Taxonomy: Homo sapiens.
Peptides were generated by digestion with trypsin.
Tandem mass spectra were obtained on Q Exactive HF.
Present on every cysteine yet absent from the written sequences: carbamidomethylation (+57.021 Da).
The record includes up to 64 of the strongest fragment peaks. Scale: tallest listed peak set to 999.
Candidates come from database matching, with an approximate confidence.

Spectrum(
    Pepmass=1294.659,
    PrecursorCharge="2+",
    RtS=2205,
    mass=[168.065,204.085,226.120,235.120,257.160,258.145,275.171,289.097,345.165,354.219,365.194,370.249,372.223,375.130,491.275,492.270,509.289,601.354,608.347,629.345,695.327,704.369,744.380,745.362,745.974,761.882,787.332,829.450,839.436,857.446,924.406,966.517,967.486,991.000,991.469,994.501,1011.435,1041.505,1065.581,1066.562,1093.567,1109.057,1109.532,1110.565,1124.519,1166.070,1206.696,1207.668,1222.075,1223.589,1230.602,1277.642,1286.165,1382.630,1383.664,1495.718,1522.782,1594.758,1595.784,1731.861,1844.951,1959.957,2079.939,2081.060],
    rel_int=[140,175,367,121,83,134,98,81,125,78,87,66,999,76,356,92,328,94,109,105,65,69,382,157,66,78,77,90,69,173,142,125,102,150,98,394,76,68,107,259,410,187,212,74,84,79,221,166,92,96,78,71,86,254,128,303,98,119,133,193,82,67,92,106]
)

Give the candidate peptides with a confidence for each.
KLQCVDLHVISNDVCAQVHPQK (99%)

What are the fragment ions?
226.120 internal PQ, 235.120 internal HP, 257.160 y2-H2O, 258.145 y2-NH3, 275.171 y2, 289.097 internal QC, 365.194 internal QVH, 370.249 b3, 372.223 y3, 375.130 internal CVD, 491.275 y4-H2O, 509.289 y4, 608.347 y5, 629.345 b5, 704.369 b12++, 744.380 b6, 761.882 b13++, 839.436 b7-H2O, 857.446 b7, 966.517 a8, 967.486 y8, 991.000 b17++, 994.501 b8, 1065.581 a9, 1066.562 y9, 1093.567 b9, 1109.057 b19++, 1222.075 y21-NH3++, 1230.602 y21++, 1286.165 precursor-NH3++, 1382.630 y12, 1495.718 y13, 1522.782 b13, 1731.861 y15, 1844.951 y16, 1959.957 y17

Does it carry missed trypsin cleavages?
Number missed: 1, directly after K1.

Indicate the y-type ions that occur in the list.
y2, y3, y4, y5, y8, y9, y12, y13, y15, y16, y17 and y21.

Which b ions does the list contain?
b3, b5, b6, b7, b8, b9, b12, b13, b17 and b19.